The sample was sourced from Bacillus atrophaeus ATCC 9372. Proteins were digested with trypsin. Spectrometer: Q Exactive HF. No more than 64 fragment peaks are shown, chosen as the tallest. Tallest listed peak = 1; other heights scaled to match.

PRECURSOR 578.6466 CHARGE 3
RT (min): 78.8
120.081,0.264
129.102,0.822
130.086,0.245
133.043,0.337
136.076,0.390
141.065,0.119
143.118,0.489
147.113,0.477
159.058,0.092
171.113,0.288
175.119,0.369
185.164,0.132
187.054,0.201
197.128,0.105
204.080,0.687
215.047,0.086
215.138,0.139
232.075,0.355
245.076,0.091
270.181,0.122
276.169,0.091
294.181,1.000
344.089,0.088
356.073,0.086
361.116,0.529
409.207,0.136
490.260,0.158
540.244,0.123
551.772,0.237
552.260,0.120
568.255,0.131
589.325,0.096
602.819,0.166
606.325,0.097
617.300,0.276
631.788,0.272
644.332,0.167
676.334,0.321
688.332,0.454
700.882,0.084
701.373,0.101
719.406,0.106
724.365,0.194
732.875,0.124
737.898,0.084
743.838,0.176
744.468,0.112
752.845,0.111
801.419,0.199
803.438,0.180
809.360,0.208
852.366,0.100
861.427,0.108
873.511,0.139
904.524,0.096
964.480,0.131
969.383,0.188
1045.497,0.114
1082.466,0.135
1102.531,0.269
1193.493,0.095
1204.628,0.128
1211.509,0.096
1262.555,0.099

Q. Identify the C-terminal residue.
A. It is lysine (K).

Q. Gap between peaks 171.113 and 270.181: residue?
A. A residue mass of 99.068, that of valine (V), matches the observed gap of 99.068.

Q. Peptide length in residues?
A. The peptide is 17 residues long.

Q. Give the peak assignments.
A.
ion	m/z
immonium F	120.081
y1-H2O	129.102
y1-NH3	130.086
a2	143.118
y1	147.113
b2	171.113
b3	270.181
y12(2+)	602.819
y6	606.325
y13-CH4SO(2+)	644.332
y13(2+)	676.334
y14-CH4SO(2+)	700.882
y7	719.406
y14-NH3(2+)	724.365
y14(2+)	732.875
y9	904.524
y12	1204.628

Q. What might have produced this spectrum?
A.
1. GLVIM(+15.99)ANDGKISAFGPK	near certain
Probable second peptide in the scan: C(+57.02)AELC(+57.02)GPSHALMDFK, 3+, precursor 579.26. Ions: b2 232.075, y2 294.181, b3 361.116, y3 409.207, y4 540.244, y7 861.427, y10 1102.531, y11 1262.555